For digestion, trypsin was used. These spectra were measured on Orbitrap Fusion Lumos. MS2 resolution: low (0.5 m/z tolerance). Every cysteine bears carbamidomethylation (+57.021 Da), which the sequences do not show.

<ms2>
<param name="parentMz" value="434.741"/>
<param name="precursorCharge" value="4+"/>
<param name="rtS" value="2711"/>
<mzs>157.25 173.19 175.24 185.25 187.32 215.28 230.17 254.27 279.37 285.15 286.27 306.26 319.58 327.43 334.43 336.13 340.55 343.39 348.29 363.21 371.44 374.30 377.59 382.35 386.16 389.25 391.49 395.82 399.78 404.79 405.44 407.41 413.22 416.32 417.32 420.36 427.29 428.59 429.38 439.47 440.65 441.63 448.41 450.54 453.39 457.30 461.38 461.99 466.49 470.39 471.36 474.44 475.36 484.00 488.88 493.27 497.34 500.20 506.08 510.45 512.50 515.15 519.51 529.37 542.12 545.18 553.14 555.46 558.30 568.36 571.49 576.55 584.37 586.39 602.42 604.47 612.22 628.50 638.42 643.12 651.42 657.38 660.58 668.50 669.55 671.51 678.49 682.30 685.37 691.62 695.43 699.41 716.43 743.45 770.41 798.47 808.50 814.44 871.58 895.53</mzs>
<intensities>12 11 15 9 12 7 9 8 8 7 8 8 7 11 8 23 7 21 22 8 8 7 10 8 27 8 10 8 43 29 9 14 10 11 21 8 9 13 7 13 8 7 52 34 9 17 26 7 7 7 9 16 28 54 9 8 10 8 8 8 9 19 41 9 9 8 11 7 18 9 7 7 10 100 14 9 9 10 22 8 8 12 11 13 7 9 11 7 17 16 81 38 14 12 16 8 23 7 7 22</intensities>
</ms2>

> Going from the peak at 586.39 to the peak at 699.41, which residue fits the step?
That is a gap of 113.02, so it matches leucine or isoleucine (L/I) (residue mass 113.08).

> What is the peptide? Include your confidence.
GARATELAASLGYTKAR (99%)

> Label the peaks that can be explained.
175.24  y1
285.15  b3
374.30  y3
448.41  y8++
457.30  b5
475.36  y4
484.00  y9++
519.51  y10++
568.36  b6-H2O
586.39  b6
638.42  y5
695.43  y6
699.41  b7
770.41  b8
808.50  y7
895.53  y8

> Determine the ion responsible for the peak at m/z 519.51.
That peak, m/z 519.51, is y10++: the last 10 residues (AASLGYTKAR), charge 2+.

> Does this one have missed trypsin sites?
2; cleavage was missed after R3 and K15.

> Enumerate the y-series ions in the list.
y1, y3, y4, y5, y6, y7, y8, y9 and y10.